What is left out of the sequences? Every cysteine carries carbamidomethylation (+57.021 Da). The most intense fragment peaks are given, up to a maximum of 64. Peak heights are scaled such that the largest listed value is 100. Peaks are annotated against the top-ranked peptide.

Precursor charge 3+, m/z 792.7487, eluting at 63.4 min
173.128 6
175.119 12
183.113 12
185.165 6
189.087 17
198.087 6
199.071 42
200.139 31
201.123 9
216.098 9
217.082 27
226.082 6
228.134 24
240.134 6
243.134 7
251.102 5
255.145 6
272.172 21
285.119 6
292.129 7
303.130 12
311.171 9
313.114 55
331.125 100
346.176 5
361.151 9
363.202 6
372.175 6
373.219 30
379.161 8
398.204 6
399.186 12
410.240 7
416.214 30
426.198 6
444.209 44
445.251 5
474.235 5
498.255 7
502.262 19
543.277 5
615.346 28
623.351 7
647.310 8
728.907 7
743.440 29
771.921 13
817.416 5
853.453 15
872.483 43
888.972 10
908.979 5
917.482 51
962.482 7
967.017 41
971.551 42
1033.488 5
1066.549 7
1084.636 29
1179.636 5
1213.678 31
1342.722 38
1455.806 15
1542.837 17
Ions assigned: 175.12 y1 +R, 272.17 y2 +P, 373.22 y3 +T, 502.26 y4 +E, 615.35 y5 +L, 743.44 y6 +K, 872.48 y7 +E, 971.55 y8 +V, 1084.64 y9 +L, 1213.68 y10 +E, 1342.72 y11 +E, 1455.81 y12 +L, 1542.84 y13 +S, 771.92 y13++, 853.45 y14++ +Y, 888.97 y15++ +A, 917.48 y16++ +G, 967.02 y17++ +V, 217.08 b2 +DT, 331.13 b3 +N, 444.21 b4 +I, 543.28 b5 +V, 255.15 y2-NH3, 199.07 b2-H2O, 313.11 b3-H2O, 426.20 b4-H2O, 189.09 a2, 303.13 a3, 416.21 a4, 173.13 int SL-CO, 183.11 int SL-H2O, 198.09 int TN-H2O, 200.14 int NI-CO, 201.12 int SL, 216.10 int TN, 228.13 int NI, 243.13 int LE, 251.10 int YS, 292.13 int GAY, 372.18 int LEE, 379.16 int GAYS
Candidates, best first:
#1 DTNIVGAYSLEELVEKLETPR: high, 99%
PTMs: none
Formula: C104H170N26O37
Explained intensity: 86%
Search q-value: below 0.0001
Organism: Aliivibrio salmonicida
Neutral mass: 2375.224 Da

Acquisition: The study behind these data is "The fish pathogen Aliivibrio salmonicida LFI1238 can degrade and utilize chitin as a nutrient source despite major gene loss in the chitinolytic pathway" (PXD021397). Species of origin: Aliivibrio salmonicida LFI1238. Recorded for this sample: strain: LFI1238; medium: minimal medium with 1% beta-chitin as sole carbon source; time: mid-exponential phase. The digest was prepared with trypsin. Instrument: Q Exactive, HCD.